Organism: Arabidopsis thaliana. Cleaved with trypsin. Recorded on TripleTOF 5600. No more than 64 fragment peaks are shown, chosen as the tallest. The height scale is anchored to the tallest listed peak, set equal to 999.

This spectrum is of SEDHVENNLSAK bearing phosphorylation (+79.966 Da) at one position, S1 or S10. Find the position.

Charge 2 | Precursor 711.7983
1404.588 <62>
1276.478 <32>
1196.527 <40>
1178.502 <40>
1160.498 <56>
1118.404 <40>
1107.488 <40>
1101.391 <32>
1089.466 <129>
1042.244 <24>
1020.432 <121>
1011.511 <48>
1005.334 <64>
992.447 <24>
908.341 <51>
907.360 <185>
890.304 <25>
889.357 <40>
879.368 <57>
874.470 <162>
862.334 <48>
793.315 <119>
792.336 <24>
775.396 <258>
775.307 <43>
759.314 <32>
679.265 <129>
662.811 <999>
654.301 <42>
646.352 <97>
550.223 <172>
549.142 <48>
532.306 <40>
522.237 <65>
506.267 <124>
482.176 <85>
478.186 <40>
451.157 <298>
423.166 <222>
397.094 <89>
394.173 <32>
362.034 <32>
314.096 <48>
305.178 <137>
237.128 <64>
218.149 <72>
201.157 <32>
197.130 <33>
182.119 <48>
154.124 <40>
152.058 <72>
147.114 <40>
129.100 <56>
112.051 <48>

The fragment evidence, y3 at 305.178, y7 at 775.396 and y8 at 874.470, agrees with S1 but not with S10. It is on S1, making the peptide S(+79.97)EDHVENNLSAK.

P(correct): 0.99
Explained peaks:
ion	m/z
y1	147.114
y2	218.149
y3	305.178
b3-98	314.096
b4-98	451.157
y9^2	506.267
y5	532.306
b4	549.142
b5-98	550.223
y6	646.352
prec-98^2	662.811
b6-98	679.265
y7	775.396
b7-98	793.315
y8	874.470
b8-98	907.360
b8	1005.334
y9	1011.511
b9-98	1020.432
b9-17	1101.391
b10-98	1107.488
b9	1118.404
b11-98	1178.502
b11	1276.478